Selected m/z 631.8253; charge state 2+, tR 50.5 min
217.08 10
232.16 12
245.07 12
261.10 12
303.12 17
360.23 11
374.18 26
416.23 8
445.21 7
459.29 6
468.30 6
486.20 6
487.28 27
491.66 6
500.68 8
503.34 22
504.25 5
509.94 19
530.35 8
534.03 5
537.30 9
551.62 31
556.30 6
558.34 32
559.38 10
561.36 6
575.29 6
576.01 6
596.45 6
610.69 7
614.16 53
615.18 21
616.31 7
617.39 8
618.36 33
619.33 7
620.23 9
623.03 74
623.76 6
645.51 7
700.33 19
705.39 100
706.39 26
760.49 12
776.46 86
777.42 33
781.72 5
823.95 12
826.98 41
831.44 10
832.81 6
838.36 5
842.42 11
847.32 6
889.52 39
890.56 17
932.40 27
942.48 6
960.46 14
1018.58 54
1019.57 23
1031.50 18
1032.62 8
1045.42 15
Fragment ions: y(2) (232.16) | y(3) (303.12) | y(4) (416.23) | y(5) (503.34) | y(6) (618.36) | y(7) (705.39) | y(8) (776.46) | y(9) (889.52) | y(9)^2+ (445.21) | y(10) (1018.58) | y(10)^2+ (509.94) | y(11)^2+ (575.29) | b(2) (245.07) | b(3) (374.18) | b(4) (487.28) | b(5) (558.34) | b(6) (645.51) | b(7) (760.49) | b(8) (847.32) | b(9) (960.46) | b(10) (1031.50) | b(9)-18 (942.48) | a(2) (217.08) | a(4) (459.29) | a(5) (530.35) | a(6) (617.39) | precursor-18^2+ (623.03) | y(5) 13C (504.25) | b(5) 13C (559.38) | y(6) 13C (619.33) | y(7) 13C (706.39) | y(8) 13C (777.42) | y(9) 13C (890.56) | y(10) 13C (1019.57) | b(10) 13C (1032.62)
Candidate sequences:
* LMELASDSLAGR | 99%
PTMs: none; Bond coverage: 10 of 11; Source protein: AAA+ ATPase domain-containing protein (SAMN02745229_03174, A0A1M6BJW1); Residues: 110-121; Observed mass: 1261.636 Da; Order taken from the database: G11-R12

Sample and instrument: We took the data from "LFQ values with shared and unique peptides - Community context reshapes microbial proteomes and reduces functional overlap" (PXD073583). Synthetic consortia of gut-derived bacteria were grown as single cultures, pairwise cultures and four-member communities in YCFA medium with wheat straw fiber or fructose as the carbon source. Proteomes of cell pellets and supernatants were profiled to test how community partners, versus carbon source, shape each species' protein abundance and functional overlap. Conditions of this sample: medium: YCFA medium. Protease used: trypsin. Fragmentation used: CID. MS2 resolution: low (0.5 m/z tolerance).